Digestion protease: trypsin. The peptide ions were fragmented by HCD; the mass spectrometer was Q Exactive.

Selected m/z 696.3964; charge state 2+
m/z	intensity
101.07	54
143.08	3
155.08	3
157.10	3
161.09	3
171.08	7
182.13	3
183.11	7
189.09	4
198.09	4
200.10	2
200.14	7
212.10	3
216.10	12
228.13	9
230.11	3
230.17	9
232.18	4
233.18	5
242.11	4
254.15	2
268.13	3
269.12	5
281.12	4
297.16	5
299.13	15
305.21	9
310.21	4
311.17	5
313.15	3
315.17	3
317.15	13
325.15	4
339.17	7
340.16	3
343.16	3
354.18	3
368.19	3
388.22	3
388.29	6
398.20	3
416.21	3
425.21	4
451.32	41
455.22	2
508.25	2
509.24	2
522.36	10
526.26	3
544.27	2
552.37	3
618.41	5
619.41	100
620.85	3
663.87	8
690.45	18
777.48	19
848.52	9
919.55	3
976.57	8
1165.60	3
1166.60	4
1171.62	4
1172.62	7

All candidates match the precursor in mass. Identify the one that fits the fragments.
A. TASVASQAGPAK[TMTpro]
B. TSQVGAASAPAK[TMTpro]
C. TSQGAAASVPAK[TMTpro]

B, that is, TSQVGAASAPAK[TMTpro].

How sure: 99%
What each peak is: imm Q at 101.07, internal AA at 143.08, internal VG at 157.10, a2 at 161.09, b2-18 at 171.08, b2 at 189.09, internal SQ-18 at 198.09, internal GAA at 200.10, internal QV-28 at 200.14, internal AAS-18 at 212.10, internal SQ at 216.10, internal QV at 228.13, internal AAS at 230.11, internal SQV-18 at 297.16, b3-18 at 299.13, whole tag at 305.21, internal SQV at 315.17, b3 at 317.15, a4 at 388.22, b4-18 at 398.20, b4 at 416.21, y1 at 451.32, b5-18 at 455.22, y2 at 522.36, b6-18 at 526.26, b6 at 544.27, y3 at 619.41, y4 at 690.45, y5 at 777.48, y6 at 848.52, y7 at 919.55, y8 at 976.57